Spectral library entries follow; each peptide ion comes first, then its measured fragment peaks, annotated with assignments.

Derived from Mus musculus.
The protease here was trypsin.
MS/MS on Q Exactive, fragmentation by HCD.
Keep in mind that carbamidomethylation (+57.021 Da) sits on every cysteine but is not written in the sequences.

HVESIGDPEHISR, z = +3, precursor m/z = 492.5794
102.056 26 imm E
104.053 29
110.072 999 imm H
110.080 33
120.081 100
129.103 203
130.087 76
134.994 26
136.076 77
147.113 122
164.119 42
173.129 138 int(SI-CO)
175.119 159 y1
179.038 26
199.108 139 int(PE-CO)
201.123 145 int(SI)
209.140 573 a2
217.083 38 int(ES)
219.150 95
227.103 174 int(PE)
229.445 40
229.466 38
237.135 501 b2
251.151 29 int(HI)
256.651 360 y4++
262.151 201 y2
279.084 35
286.141 26 int(IGD)
312.162 95 b6++
348.168 123 b3-H2O
351.689 156
360.696 30 y6-H2O++
366.178 77 b3
369.699 932 y6++
375.236 291 y3
424.691 26
428.220 37
435.200 78 b4-H2O
453.209 129 b4
455.720 68 y8++
460.225 31
465.282 79
483.753 45
486.912 41
497.281 32
512.296 511 y4
512.765 30
548.283 35 b5-H2O
555.780 79 y10++
566.295 25 b5
608.275 26
611.294 42 y11-H2O++
620.300 114 y11++
623.316 106 b6
641.338 117 y5
651.313 27 b12++
669.830 46
705.354 99
737.309 48
738.364 527 p++
855.419 103
910.441 171 y8
964.443 38 b9
1110.548 39 y10
Probability correct: 99%

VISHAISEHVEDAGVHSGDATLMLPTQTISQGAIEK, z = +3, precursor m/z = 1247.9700
389.242 51 y3
508.287 148 b5
517.299 86 y5
577.348 86
621.375 108 b6
724.417 57
732.388 162 y7
837.455 76 b8
841.416 104 b16++
884.930 53 b17++
885.446 68
946.513 42 y9
970.959 207 b19++
974.507 62 b9
1006.480 93 b20++
1048.005 126 b21-H2O++
1057.001 109 b21++
1073.581 49 b10
1074.568 54 y10
1076.498 69
1099.557 119 y21++
1104.544 158 b22-H2O++
1112.035 56
1113.547 185 b22++
1126.028 145
1148.903 47
1170.564 65
1177.588 127 y23++
1177.905 57
1179.067 381 b23++
1202.626 59 b11
1213.131 127 y24++
1226.601 67 b24-H2O++
1235.615 669 b24++
1237.089 143
1238.600 137
1241.965 140 p-H2O+++
1249.611 67
1255.671 58 y12-NH3
1272.683 999 y12
1317.640 170 b12
1335.157 43 y26++
1385.765 221 y13
1388.682 66 b13
1415.695 53
1416.709 58
1453.221 49 y28++
1496.739 49 b29-H2O++
1516.813 203 y14
1518.774 57
1528.787 31
1544.763 119 b15
1561.262 101 y30++
1617.798 88 y31++
1618.777 40
1629.898 82 y15
1653.827 73
1730.941 52 y16
1770.795 64
1771.825 44
1801.974 58 y17
1917.904 64
1918.861 62
2061.086 63 y20
Probability correct: 99%

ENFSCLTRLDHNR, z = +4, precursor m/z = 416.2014
120.081 999 imm F
129.103 64
133.043 106 imm C(cam)
136.076 55
139.051 75
145.097 100
162.091 56
175.119 172 y1
181.061 200
207.113 122
209.056 125
213.615 89 y3++
217.098 65
226.083 162 b2-H2O
234.124 52
245.094 90
246.128 156
248.070 107 int(SC)
289.162 103 y2
304.500 71 y7+++
305.669 76
328.130 293
342.194 87 y8+++
354.196 54
383.859 75
389.534 139
389.863 262
391.459 81
395.537 265 y9+++
405.722 74 y6++
424.548 147 y10+++
425.146 47
425.264 64
426.221 416 y3
443.157 55
447.734 86 y7-NH3++
456.245 634 y7++
483.252 52
486.272 94 int(TRLD)
488.925 88
500.797 89
503.780 66 y8-H2O++
504.277 78 y8-NH3++
512.787 930 y8++
536.312 110
540.289 49
541.244 66 y4
545.342 78
584.291 72 y9-NH3++
592.803 610 y9++
599.354 97
610.334 100
611.328 57
627.313 101 y10-H2O++
627.807 62 y10-NH3++
636.319 446 y10++
654.328 56 y5
655.321 64
658.427 101
714.844 68
732.884 65
756.366 89
759.384 78
846.414 81
Probability correct: 99%

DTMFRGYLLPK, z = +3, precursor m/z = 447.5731
97.942 31
100.076 21
101.108 30 imm K
104.053 144 imm M
111.056 41
116.071 34
120.081 87 imm F
126.055 170
129.066 47
129.103 262 y1-H2O
130.087 71 y1-NH3
136.076 50 imm Y
144.066 567
147.113 189 y1
153.066 25
157.098 51
170.093 38
171.077 95
189.087 575 a2
199.072 66 b2-H2O
199.181 19
205.101 32
209.129 25
215.085 26
217.082 177 b2
226.155 231 y2-H2O
227.139 31 y2-NH3
244.166 999 y2
254.114 46
305.179 19
330.112 20 b3-H2O
357.250 74 y3
359.546 24
361.028 40
370.701 38
389.216 26
423.764 53 y7++
426.235 56
435.218 34 int(MFR)
441.569 21 p-H2O+++
470.336 33 y4
483.730 19 b8-H2O++
496.268 23
497.299 466 y8++
502.296 20
562.819 498 y9++
613.345 50 y10++
618.335 35
627.308 19
637.349 68
655.301 36
690.420 20 y6
722.439 79
740.391 44
750.431 228
768.388 176
794.336 20
853.477 209
869.433 18
881.472 450
966.452 21 b8-H2O
982.518 46
992.497 26
996.533 29
Probability correct: 99%